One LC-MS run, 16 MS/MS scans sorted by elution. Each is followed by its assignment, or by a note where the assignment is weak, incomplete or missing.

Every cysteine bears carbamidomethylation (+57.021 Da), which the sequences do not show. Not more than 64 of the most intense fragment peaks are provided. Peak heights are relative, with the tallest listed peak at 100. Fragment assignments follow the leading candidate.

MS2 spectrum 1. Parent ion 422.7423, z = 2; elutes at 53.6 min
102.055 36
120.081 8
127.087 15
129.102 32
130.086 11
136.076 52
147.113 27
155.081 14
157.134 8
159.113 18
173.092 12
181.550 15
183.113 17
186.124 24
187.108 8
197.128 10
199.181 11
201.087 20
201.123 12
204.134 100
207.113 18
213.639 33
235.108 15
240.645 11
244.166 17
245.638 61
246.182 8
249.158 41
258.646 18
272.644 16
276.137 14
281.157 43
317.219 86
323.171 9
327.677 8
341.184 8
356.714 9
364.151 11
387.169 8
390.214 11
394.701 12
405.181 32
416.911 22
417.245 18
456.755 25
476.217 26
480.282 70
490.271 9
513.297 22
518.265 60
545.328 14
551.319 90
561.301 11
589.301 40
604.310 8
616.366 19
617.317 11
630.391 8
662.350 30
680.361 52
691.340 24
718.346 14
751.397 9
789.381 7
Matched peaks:
147.113: y1
246.182: y2
545.328: y5
616.366: y6
129.102: y1-H2O
130.086: y1-NH3
680.361: b7-H2O
102.055: a1
201.123: a2
What it could be: {"EVAGLEVK": 0.90}
Mods: none; Mass error: -0.2 ppm; Measured neutral mass: 843.470 Da
Likely interfering peptide: M(+15.99)KEIAEAYLGK [z=3] - y2 204.134, b2 276.137, y3 317.219, b3 405.181, y4 480.282, b4 518.265, y5 551.319, b5 589.301, b6 718.346, y7 751.397, b7 789.381

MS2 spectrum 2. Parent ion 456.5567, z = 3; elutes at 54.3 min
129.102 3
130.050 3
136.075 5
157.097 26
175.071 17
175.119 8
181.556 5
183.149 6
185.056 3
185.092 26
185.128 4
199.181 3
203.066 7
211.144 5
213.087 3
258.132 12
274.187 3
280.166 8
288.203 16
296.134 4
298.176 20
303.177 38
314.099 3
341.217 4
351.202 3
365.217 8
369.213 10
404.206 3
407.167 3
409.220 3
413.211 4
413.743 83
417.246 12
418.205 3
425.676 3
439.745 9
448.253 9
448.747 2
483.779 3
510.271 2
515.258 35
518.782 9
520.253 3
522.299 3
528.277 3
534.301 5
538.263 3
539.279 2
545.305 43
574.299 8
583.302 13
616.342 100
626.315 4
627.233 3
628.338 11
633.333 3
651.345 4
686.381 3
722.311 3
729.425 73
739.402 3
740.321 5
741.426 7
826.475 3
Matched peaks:
175.119: y1
303.177: y2
418.205: y3
515.258: y4
258.132: y4 2+
628.338: y5
741.426: y6
439.745: y7 2+
518.782: y9 2+
583.302: y10 2+
203.066: b2
627.233: b6
740.321: b7
510.271: y9-NH3 2+
574.299: y10-H2O 2+
185.056: b2-H2O
314.099: b3-H2O
722.311: b7-H2O
175.071: a2
296.134: int SAH
409.220: int SAHL
What it could be: {"DSESAHLLPDQR": 0.99}
Mods: none; Mass error: +0.4 ppm; Measured neutral mass: 1366.648 Da

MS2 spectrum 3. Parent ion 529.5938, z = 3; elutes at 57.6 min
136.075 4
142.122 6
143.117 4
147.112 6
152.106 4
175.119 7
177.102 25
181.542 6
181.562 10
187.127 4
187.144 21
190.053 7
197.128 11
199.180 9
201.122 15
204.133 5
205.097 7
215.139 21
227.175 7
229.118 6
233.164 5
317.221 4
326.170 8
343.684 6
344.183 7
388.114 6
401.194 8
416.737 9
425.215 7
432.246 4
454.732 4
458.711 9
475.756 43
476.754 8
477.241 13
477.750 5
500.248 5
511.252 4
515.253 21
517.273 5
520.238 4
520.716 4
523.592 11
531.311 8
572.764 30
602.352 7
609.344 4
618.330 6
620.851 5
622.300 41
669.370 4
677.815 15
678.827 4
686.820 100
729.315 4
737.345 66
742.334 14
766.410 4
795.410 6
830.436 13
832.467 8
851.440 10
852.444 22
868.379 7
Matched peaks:
175.119: y1
343.684: y5 2+
401.194: y6 2+
458.711: y7 2+
515.253: y8 2+
572.764: y9 2+
622.300: y10 2+
686.820: y11 2+
737.345: y12 2+
215.139: b2
344.183: b3
677.815: y11-H2O 2+
197.128: b2-H2O
326.170: b3-H2O
187.144: a2
523.592: precursor-H2O 3+
201.122: int EV-CO
229.118: int EV
What it could be: {"LTEVDIDDEERPR": 0.99}
Mods: none; Mass error: +0.7 ppm; Measured neutral mass: 1585.760 Da

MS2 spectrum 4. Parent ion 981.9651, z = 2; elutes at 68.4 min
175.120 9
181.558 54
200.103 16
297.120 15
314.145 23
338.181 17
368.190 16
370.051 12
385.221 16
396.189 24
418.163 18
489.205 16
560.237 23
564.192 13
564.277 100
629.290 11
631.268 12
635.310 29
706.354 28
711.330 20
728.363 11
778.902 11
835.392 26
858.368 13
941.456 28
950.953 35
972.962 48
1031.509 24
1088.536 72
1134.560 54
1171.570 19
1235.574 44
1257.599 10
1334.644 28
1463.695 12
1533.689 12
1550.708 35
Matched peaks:
175.120: y1
338.181: y2
564.277: y4
635.310: y5
706.354: y6
835.392: y7
1031.509: y9
1088.536: y10
1235.574: y11
1334.644: y12
1463.695: y13
1550.708: y14
200.103: b2
314.145: b3
629.290: b6
728.363: b7
1257.599: b12
1171.570: y11-CH4SO
1533.689: y14-NH3
297.120: b3-NH3
396.189: b4-NH3
711.330: b7-NH3
858.368: b8-NH3
972.962: precursor-H2O 2+
What it could be: {"QANVSEVM(+15.99)GPVEAAPEYR": 0.99}
Mods: oxidation on M8; Mass error: +0.2 ppm; Measured neutral mass: 1961.916 Da

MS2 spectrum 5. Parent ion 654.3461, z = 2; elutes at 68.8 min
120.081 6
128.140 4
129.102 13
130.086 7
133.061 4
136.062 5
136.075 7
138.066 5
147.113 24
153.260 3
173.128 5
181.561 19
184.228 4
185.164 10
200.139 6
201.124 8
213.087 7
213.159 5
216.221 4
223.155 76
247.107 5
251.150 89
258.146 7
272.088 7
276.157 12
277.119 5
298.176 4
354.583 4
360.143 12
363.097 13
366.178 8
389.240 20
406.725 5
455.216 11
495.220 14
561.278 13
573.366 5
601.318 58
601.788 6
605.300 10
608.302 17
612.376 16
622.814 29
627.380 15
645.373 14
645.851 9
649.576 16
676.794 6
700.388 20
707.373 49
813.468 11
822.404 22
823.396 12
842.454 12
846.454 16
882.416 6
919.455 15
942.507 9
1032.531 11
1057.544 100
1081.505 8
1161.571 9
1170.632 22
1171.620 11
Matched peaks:
147.113: y1
276.157: y2
389.240: y3
601.318: y5
700.388: y6
813.468: y7
942.507: y8
1057.544: y9
1170.632: y10
251.150: b2
366.178: b3
495.220: b4
608.302: b5
707.373: b6
919.455: b8
1032.531: b9
1161.571: b10
129.102: y1-H2O
130.086: y1-NH3
258.146: y2-H2O
223.155: a2
185.164: int IV-CO
213.087: int PD
213.159: int IV
455.216: int PDIE
What it could be: {"HIDEIVPDIEK": 0.99}
Mods: none; Mass error: +0.6 ppm; Measured neutral mass: 1306.678 Da

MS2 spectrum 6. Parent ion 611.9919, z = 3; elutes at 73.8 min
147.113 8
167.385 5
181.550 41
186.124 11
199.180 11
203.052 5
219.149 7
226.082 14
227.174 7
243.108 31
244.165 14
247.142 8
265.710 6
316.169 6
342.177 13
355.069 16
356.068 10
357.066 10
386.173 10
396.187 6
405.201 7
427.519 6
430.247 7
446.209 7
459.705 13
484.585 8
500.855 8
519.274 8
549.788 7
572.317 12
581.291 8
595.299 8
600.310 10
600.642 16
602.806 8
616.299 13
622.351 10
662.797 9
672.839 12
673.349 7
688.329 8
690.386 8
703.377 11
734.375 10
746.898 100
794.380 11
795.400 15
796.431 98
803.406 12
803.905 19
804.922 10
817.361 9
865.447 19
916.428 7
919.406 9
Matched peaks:
690.386: y6
572.317: y10 2+
703.377: y12 2+
746.898: y13 2+
796.431: y14 2+
243.108: b2
342.177: b3
226.082: b2-NH3
What it could be: {"NQVSYVRPAEPAFLSR": 0.90}
Mods: none; Mass error: +0.3 ppm; Measured neutral mass: 1832.954 Da

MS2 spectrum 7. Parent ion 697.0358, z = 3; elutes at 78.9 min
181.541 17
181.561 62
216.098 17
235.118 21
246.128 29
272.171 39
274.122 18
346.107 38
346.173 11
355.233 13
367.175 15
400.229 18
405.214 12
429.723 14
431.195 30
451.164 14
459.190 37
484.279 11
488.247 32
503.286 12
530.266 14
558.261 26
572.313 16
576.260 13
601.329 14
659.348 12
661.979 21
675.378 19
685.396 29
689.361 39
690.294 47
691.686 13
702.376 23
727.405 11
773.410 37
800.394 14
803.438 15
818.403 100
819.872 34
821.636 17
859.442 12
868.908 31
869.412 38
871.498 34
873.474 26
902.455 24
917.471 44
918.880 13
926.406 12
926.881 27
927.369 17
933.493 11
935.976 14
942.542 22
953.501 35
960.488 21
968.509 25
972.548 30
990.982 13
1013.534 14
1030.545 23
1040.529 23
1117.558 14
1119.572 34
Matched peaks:
272.171: y2
488.247: y4
601.329: y5
702.376: y6
773.410: y7
902.455: y8
1117.558: y10
873.474: b8
972.548: b9
What it could be: {"LLHPSPDLVSQEATLSEPR": 0.90}
Mods: none; Mass error: +0.2 ppm; Measured neutral mass: 2088.086 Da
Likely interfering peptide: LIQSPEPLDLNR [z=2] - b3 355.233, y6 727.405, y8 953.501, y9 1040.529

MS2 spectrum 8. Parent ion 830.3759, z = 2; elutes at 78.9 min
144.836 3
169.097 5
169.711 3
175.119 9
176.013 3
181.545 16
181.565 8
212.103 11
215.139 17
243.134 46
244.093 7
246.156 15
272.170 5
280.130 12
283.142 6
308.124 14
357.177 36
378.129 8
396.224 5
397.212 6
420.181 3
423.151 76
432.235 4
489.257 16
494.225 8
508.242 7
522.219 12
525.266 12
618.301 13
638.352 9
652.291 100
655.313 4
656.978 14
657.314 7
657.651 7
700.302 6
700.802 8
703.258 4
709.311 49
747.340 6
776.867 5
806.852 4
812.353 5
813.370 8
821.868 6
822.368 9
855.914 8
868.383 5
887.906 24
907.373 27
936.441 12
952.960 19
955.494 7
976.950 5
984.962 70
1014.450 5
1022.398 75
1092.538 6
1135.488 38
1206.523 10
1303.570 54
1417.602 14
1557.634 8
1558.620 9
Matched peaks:
175.119: y1
246.156: y2
432.235: y3
489.257: y4
618.301: y5
747.340: y6
907.373: y7
1022.398: y8
1135.488: y9
1206.523: y10
1303.570: y11
652.291: y11 2+
709.311: y12 2+
243.134: b2
357.177: b3
525.266: b5
638.352: b6
700.302: y12-H2O 2+
700.802: y12-NH3 2+
508.242: b5-NH3
215.139: a2
821.868: precursor-NH3 2+
169.097: int PA
212.103: int NP
244.093: int EN
283.142: int NPA
396.224: int NPAL
822.368: precursor-NH3 2+ iso1
What it could be: {"IENPALDCEEGWAR": 0.99}
Mods: only the fixed ones; Mass error: +0.8 ppm; Measured neutral mass: 1658.737 Da

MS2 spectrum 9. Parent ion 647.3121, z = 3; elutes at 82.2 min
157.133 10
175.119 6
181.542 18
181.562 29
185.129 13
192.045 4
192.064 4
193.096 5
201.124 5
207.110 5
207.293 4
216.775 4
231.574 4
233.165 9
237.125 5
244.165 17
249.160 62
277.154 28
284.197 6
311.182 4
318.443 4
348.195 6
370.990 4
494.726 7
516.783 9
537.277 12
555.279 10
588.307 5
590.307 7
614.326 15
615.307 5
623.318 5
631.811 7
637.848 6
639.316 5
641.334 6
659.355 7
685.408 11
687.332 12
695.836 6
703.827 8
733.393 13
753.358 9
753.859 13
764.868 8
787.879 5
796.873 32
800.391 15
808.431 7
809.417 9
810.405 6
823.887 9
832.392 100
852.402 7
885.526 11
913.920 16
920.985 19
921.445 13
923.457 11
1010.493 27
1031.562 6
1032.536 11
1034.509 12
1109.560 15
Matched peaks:
175.119: y1
659.355: y5
1034.509: y8
631.811: y10 2+
695.836: y11 2+
753.358: y12 2+
796.873: y13 2+
832.392: y14 2+
913.920: y15 2+
277.154: b2
348.195: b3
687.332: y11-NH3 2+
764.868: y13-CH4SO 2+
800.391: y14-CH4SO 2+
823.887: y14-NH3 2+
249.160: a2
753.859: y12 2+ iso1
What it could be: {"LYASDQEVLDM(+15.99)HSFLR": 0.99}
Mods: oxidation on M11; Mass error: -0.0 ppm; Measured neutral mass: 1938.914 Da

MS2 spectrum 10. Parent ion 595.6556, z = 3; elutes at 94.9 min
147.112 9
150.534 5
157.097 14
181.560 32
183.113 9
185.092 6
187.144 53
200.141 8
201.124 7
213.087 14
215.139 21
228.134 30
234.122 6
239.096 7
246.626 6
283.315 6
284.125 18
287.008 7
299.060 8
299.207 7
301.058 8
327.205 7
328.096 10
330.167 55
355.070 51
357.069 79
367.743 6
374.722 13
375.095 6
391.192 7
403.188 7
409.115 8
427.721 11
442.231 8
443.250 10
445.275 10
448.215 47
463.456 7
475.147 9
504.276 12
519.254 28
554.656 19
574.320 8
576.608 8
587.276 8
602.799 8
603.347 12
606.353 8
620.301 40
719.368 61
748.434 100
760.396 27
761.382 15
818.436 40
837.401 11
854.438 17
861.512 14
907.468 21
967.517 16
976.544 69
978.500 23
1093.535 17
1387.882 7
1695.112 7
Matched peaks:
391.192: y3
448.215: y4
519.254: y5
620.301: y6
719.368: y7
818.436: y8
157.097: b2
228.134: b3
327.205: b4
442.231: b5
854.438: b9
967.517: b10
837.401: b9-NH3
200.141: a3
299.207: a4
What it could be: {"GVAVDGLNQLVVTAGSER": 0.99}
Mods: none; Mass error: +1.2 ppm; Measured neutral mass: 1783.945 Da

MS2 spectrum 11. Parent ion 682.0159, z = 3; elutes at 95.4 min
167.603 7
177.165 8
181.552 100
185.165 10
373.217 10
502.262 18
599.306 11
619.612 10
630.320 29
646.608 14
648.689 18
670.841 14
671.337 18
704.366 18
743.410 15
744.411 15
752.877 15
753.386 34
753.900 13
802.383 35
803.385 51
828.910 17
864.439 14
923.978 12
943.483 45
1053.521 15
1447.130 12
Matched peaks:
373.217: y3
502.262: y4
630.320: y5
743.410: y6
943.483: y8
670.841: y12 2+
704.366: b6
671.337: y12 2+ iso1
What it could be: {"LLDFSQPNSVAELQETPR": 0.90}
Mods: none; Mass error: -0.7 ppm; Measured neutral mass: 2043.026 Da

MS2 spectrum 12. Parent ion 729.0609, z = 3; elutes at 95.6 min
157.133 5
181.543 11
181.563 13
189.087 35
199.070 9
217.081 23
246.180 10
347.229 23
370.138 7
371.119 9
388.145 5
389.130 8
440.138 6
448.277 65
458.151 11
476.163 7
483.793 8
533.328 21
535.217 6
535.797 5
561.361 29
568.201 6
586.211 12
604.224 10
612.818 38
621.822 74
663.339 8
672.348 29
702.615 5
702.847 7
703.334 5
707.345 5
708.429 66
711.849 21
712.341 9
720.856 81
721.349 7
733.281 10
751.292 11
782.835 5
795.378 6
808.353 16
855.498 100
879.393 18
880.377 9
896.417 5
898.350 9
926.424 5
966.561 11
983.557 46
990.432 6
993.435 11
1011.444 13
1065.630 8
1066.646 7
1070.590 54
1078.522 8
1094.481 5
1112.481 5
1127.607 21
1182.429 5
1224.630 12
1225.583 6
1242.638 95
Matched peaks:
808.353: y7
879.393: y8
483.793: b9 2+
533.328: b10 2+
990.432: y9-NH3
What it could be: {"NPAFKPVLVVIQAGDDNLM(+15.99)K": 0.60}
Measured neutral mass: 2184.161 Da

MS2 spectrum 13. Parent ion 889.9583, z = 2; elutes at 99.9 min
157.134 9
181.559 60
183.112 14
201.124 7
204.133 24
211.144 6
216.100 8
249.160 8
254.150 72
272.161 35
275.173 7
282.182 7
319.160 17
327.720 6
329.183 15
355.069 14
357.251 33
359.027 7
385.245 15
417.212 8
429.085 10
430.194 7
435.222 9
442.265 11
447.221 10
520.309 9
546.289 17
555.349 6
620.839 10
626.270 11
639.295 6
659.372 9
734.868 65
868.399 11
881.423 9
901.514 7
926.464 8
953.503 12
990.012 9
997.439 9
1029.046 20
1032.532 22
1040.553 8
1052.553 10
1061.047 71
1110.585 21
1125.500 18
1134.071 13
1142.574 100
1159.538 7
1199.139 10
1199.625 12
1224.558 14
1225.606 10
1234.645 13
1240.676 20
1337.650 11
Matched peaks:
626.270: y4
868.399: y6
997.439: y7
1125.500: y8
1224.558: y9
1337.650: y10
216.100: b2
329.183: b3
442.265: b4
555.349: b5
1040.553: b9
What it could be: {"SQLLLVQEELQCYR": 0.90}
Mods: only the fixed ones; Mass error: -0.7 ppm; Measured neutral mass: 1777.902 Da

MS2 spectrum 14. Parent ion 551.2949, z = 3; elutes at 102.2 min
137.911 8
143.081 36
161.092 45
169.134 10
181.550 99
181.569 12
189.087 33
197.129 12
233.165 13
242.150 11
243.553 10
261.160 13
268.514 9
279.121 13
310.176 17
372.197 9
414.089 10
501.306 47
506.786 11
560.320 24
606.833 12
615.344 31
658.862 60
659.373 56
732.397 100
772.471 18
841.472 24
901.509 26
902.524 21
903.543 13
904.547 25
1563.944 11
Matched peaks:
310.176: y2
560.320: y4
772.471: y6
901.509: y7
615.344: y10 2+
658.862: y11 2+
732.397: y12 2+
189.087: b2
606.833: y10-NH3 2+
161.092: a2
242.150: int LQ
What it could be: {"STFSSLQELVLHYK": 0.99}
Mods: none; Mass error: +0.7 ppm; Measured neutral mass: 1650.863 Da

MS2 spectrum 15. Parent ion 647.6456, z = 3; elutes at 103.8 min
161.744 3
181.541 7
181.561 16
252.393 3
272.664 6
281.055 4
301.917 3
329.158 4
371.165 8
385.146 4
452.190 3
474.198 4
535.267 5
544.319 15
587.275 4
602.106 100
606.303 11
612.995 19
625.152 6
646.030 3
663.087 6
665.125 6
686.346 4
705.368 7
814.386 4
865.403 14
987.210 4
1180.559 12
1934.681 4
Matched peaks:
535.267: y4
606.303: y5
705.368: y6
865.403: y7
587.275: b6
686.346: b7
814.386: b8
What it could be: {"ASDAELVQYVCVAVCTR": 0.90}
Mods: only the fixed ones; Mass error: +0.9 ppm; Measured neutral mass: 1939.915 Da

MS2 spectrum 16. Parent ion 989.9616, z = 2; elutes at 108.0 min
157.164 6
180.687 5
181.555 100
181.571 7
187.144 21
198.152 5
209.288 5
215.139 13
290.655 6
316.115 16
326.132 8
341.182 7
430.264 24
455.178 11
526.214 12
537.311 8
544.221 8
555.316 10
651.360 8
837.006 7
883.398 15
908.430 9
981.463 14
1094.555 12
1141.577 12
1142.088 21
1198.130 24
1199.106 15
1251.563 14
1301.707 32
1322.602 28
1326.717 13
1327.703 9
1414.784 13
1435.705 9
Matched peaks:
430.264: y4
908.430: y8
1251.563: y11
1322.602: y12
544.221: b5
326.132: b3-H2O
455.178: b4-H2O
526.214: b5-H2O
316.115: int DEA
What it could be: {"EVDEALADDLEDSFPSVK": 0.90}
Mods: none; Mass error: +1.6 ppm; Measured neutral mass: 1977.909 Da

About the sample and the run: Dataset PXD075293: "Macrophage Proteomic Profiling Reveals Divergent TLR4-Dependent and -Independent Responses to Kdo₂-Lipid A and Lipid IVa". organism=Mus musculus. Sample conditions: strain: immortalized bone-marrow-derived macrophages (iBMDM); material: cells; genotype: wild type; treatment: Pam3CSK4 priming then transfected Kdo2-lipid A (double stimulation); time: 6 h priming then 24 h transfection. The digestion used trypsin. Instrument used: LTQ Orbitrap Elite. Fragmentation used: HCD.